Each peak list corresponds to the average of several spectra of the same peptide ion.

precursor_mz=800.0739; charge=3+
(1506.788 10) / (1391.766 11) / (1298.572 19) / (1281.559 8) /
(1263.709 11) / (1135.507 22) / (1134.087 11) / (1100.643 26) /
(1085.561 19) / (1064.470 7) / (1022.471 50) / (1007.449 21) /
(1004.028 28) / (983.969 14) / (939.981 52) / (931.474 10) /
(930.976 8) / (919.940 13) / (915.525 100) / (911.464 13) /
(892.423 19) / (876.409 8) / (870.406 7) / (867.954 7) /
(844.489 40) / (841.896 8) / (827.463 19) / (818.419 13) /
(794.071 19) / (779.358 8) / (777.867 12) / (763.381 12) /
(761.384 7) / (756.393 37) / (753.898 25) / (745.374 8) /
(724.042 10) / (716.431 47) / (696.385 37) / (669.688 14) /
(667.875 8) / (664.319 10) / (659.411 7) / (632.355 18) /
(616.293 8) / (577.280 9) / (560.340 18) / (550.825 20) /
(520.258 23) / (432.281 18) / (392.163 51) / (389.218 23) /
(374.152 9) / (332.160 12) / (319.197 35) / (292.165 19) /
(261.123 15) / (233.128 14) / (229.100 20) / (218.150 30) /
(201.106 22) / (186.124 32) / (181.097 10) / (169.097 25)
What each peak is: 218.15 is y2, 319.20 is y3, 432.28 is y4, 560.34 is y5, 659.41 is y6, 716.43 is y7, 844.49 is y8, 915.53 is y9, 1506.79 is y14, 753.90 is y14^2, 818.42 is y15^2, 867.95 is y16^2, 911.46 is y17^2, 939.98 is y18^2, 1004.03 is y19^2, 669.69 is y19^3, 1085.56 is y20^2, 724.04 is y20^3, 1134.09 is y21^2, 756.39 is y21^3, 229.10 is b2, 392.16 is b3, 520.26 is b4, 577.28 is b5, 664.32 is b6, 763.38 is b7, 892.42 is b8, 777.87 is b14^2, 841.90 is b15^2, 870.41 is b16^2, 919.94 is b17^2, 983.97 is b18^2, 827.46 is y8-NH3, 930.98 is y18-H2O^2, 931.47 is y18-NH3^2, 374.15 is b3-H2O, 745.37 is b7-H2O, 201.11 is a2, 794.07 is p-H2O^3, 186.12 is internal KG, 233.13 is internal PY-CO, 261.12 is internal PY, 292.17 is internal YK, 389.22 is internal PYK
Proposed peptide: MPYKGSVENGAYK[Carboxymethyl]AQGVQLTAK
How sure: confident, 99%
Competing matches: none
Modified residues: carboxymethylation on K13 | Theoretical neutral mass: 2397.1998 Da | Bonds covered: 16 of 21 | Order taken from the database: N9-K13, A21-K22

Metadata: Derived from Escherichia coli. The method of fragmentation was HCD.